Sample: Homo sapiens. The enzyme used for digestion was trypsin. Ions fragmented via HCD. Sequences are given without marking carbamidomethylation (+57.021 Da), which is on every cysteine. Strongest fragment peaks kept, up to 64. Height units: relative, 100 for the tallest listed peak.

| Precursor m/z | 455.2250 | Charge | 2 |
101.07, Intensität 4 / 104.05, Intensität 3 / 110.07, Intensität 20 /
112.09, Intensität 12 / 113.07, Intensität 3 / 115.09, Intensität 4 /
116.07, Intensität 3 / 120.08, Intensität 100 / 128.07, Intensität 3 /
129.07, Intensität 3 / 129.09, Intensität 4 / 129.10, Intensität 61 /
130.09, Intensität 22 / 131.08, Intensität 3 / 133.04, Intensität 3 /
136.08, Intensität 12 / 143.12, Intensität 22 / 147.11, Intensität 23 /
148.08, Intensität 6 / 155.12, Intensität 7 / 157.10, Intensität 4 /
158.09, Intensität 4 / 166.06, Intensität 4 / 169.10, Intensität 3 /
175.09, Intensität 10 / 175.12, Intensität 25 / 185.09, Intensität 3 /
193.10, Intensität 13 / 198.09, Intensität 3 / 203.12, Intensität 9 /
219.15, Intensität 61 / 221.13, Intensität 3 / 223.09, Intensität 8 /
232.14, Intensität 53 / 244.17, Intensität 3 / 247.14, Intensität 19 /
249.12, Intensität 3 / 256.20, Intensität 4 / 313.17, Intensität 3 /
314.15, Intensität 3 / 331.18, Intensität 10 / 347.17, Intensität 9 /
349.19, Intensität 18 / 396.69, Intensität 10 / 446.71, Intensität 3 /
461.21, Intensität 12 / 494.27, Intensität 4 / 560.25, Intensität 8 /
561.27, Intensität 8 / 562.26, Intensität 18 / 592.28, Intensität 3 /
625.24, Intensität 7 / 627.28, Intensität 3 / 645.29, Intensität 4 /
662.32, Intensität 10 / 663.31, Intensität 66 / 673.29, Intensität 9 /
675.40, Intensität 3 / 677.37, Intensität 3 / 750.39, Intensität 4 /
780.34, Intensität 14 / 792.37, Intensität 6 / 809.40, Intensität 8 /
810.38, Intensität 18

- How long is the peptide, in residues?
  Number of residues: 8.

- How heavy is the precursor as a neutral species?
  908.435 Da [(m/z − 1.00728) × 2].

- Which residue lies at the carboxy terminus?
  Arginine, R.

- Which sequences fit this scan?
  VFTTNN[Deamidated]GR
Assignment confidence: 99%

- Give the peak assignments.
  112.09 [immonium R-NH3], 120.08 [immonium F], 158.09 [y1-NH3], 175.12 [y1], 219.15 [a2], 221.13 [internal FT-CO], 232.14 [y2], 247.14 [b2], 249.12 [internal FT], 347.17 [y3], 396.69 [y7-H2O^2+], 446.71 [p-NH3^2+], 461.21 [y4], 562.26 [y5], 645.29 [y6-H2O], 663.31 [y6], 792.37 [y7-H2O], 810.38 [y7]

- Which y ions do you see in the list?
  y1, y2, y3, y4, y5, y6 and y7.